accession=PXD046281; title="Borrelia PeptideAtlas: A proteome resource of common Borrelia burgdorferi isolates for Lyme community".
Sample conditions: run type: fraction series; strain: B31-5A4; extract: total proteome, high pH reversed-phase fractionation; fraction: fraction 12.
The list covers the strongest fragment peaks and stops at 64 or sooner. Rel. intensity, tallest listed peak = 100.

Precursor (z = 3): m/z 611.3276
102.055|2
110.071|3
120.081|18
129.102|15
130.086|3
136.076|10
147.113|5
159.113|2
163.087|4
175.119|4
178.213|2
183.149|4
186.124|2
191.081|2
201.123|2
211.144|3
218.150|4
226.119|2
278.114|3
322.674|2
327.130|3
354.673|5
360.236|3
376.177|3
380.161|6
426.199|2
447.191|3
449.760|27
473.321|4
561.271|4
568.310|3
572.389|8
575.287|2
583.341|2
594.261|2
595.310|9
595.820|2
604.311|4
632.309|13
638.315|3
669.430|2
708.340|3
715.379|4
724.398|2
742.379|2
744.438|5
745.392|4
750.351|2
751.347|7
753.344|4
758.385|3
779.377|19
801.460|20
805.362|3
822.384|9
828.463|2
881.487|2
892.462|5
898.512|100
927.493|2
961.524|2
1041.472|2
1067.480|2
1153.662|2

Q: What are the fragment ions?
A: y1 at 175.119 | y3 at 360.236 | y4 at 473.321 | y5 at 572.389 | y7 at 744.438 | y8 at 801.460 | y9 at 898.512 | y9++ at 449.760 | b6 at 750.351 | y9-NH3 at 881.487 | int(LP-CO) at 183.149 | int(GK) at 186.124 | int(LP) at 211.144 | int(PGGD) at 327.130 | int(PGGDV) at 426.199 | int(IDM[Oxidation]A) at 447.191 | immonium F at 120.081

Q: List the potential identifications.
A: {"[Acetyl]-FGKIDM[Oxidation]ALPGGDVIGKR": "confident, 99%"}

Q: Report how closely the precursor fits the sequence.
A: The mass error is -2.9 ppm, as the calculated m/z is 611.3293.